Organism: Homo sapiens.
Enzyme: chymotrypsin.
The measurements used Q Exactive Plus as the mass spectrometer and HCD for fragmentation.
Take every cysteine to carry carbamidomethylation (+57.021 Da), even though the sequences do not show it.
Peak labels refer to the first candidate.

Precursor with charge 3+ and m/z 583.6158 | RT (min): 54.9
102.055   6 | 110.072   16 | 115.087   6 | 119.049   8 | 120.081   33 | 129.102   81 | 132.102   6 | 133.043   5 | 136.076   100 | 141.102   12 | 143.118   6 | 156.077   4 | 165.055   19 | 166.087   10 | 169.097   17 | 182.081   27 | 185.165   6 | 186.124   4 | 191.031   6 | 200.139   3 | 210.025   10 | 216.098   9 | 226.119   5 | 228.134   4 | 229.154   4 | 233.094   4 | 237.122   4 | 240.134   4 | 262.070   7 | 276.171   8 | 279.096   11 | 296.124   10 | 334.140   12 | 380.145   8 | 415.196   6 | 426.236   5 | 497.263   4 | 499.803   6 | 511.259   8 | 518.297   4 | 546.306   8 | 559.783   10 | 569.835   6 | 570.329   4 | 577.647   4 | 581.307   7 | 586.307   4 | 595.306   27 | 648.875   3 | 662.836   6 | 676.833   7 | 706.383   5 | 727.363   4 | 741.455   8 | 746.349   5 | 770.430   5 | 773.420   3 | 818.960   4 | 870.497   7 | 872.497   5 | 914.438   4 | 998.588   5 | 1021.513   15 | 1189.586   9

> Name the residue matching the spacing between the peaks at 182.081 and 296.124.
The peaks are 114.043 apart, matching asparagine (N) with residue mass 114.043.

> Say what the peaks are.
y(1) = 182.08, y(2) = 296.12, b(2) = 276.17, b(9) = 1021.51, b(9)++ = 511.26, b(10)++ = 559.78, b(11)++ = 595.31, b(12)++ = 676.83, b(13)++ = 727.36, y(2)-NH3 = 279.10, y(3)-NH3 = 380.15, b(3)-H2O++ = 186.12, b(11)-H2O++ = 586.31, internal PA-CO = 141.10, internal PA = 169.10, internal TN = 216.10, immonium E = 102.06, immonium F = 120.08, immonium C(cam) = 133.04, immonium Y = 136.08

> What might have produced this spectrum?
FKLKSACGEPAYTNY
Estimated probability: 0.98

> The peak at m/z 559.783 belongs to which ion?
The peak at m/z 559.783 is the ion b(10)++, which here means the first 10 residues (FKLKSACGEP), charge 2+.